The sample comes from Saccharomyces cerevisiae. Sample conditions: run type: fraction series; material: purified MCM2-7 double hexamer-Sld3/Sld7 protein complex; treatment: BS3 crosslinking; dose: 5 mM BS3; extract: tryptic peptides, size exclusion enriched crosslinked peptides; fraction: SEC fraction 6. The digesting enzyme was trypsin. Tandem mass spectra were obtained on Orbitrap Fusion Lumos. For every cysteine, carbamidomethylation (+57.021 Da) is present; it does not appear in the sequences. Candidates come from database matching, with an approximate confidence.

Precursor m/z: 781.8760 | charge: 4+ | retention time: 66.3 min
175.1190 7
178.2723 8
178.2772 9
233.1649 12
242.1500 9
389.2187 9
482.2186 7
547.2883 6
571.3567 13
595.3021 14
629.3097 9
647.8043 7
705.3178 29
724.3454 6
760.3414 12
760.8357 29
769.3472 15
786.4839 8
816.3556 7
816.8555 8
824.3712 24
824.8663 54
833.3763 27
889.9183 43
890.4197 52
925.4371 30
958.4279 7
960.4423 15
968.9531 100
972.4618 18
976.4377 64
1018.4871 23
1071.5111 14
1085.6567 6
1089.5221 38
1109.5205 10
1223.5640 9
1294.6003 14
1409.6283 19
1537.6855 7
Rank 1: FLQGTQADDLVSAIQQN(deam)ANHFTELFCR
Probability correct: 0.99
Chemical formula: C136H206N38O45S | Precursor error: +0.9 ppm | Intensity explained: 91% | Bond coverage: 18 of 26 | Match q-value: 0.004 | Protein: DNA replication licensing factor MCM7 (MCM7, P38132) | Location: 93-119 | Measured neutral mass: 3123.475 Da | Stretches of unproven order: F1-Q3, G4-T5, Q6-D9, F21-T22, F25-C26
Annotation: 175.1190 -> y1+, 482.2186 -> y3+, 595.3021 -> y4+, 724.3454 -> y5+, 972.4618 -> y7+, 1109.5205 -> y8+, 1223.5640 -> y9+, 1294.6003 -> y10+, 647.8043 -> y10++, 1409.6283 -> y11+, 705.3178 -> y11++, 1537.6855 -> y12+, 769.3472 -> y12++, 833.3763 -> y13++, 889.9183 -> y14++, 925.4371 -> y15++, 968.9531 -> y16++, 1018.4871 -> y17++, 389.2187 -> b3+, 547.2883 -> b5+, 976.4377 -> b9+, 1089.5221 -> b10+, 760.3414 -> y12-H2O++, 760.8357 -> y12-NH3++, 824.3712 -> y13-H2O++, 824.8663 -> y13-NH3++, 960.4423 -> y16-NH3++, 958.4279 -> b9-H2O+, 1071.5111 -> b10-H2O+, 233.1649 -> a2+, 242.1500 -> int(LQ), 890.4197 -> y14++ iso1